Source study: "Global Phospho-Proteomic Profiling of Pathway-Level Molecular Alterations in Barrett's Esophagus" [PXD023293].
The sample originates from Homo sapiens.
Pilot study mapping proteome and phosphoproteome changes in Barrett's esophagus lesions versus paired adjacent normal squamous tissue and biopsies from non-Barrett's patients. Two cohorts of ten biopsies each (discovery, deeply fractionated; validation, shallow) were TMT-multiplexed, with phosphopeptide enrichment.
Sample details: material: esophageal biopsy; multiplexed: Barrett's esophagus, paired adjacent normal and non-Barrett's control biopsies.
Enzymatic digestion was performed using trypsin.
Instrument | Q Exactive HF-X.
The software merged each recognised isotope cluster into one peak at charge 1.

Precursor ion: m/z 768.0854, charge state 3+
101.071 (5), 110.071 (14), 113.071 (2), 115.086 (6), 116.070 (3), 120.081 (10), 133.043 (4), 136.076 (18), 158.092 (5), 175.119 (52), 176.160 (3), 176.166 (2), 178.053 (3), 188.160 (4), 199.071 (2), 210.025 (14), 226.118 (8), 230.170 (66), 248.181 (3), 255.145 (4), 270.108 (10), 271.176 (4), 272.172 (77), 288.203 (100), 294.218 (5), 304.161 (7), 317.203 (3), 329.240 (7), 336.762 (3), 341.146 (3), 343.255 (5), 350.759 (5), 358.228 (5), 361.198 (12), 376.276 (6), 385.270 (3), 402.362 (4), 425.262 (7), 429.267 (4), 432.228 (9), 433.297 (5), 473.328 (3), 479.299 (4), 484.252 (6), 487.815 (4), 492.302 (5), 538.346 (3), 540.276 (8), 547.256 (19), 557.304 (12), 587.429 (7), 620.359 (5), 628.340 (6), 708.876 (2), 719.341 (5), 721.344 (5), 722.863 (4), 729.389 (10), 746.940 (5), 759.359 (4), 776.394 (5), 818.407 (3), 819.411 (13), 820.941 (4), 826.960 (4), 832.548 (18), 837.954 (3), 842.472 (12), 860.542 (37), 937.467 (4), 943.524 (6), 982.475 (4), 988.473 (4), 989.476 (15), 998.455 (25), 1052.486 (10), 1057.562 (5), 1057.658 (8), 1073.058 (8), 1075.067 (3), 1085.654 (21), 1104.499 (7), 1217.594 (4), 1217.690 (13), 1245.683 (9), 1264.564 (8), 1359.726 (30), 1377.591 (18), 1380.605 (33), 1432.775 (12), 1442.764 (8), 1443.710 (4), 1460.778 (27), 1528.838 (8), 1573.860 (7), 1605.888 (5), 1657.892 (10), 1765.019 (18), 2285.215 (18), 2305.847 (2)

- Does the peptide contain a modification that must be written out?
  Yes, modified as follows: a TMT 6/10/11-plex tag on the N-terminus, a TMT 6/10/11-plex tag on K1, carbamidomethylation on C3 and carbamidomethylation on C6.

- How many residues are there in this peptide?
  16 residues.

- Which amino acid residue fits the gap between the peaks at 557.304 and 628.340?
  Difference 71.036, in line with alanine (A) (residue mass 71.037).

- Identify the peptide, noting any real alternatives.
  - (tmt)-K(tmt)LC(cam)PQC(cam)NTITAPGDLR [secure]

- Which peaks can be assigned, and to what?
  288.203	y2
230.170	tag ion
175.119	y1
860.542	b3
1359.726	b7
1460.778	b8
1085.654	b5
832.548	a3
1217.690	a6
1432.775	a8
842.472	y8
557.304	y5
729.389	y7
270.108	int. PGD
1657.892	b10-NH3
1245.683	b6
226.118	int. APG
1057.658	a5
1442.764	b8-H2O
540.276	y5-NH3
587.429	b1
1573.860	b9
943.524	y9
628.340	y6
294.218	b1 2+
350.759	b2 2+
158.092	y1-NH3
101.071	Imm-Q
1057.562	y10
1217.594	y11
479.299	b4 2+
133.043	Imm-C(cam)
271.176	y2-NH3
837.954	b10 2+
341.146	int. APGD

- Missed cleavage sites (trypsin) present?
  Yes, 1: after K1.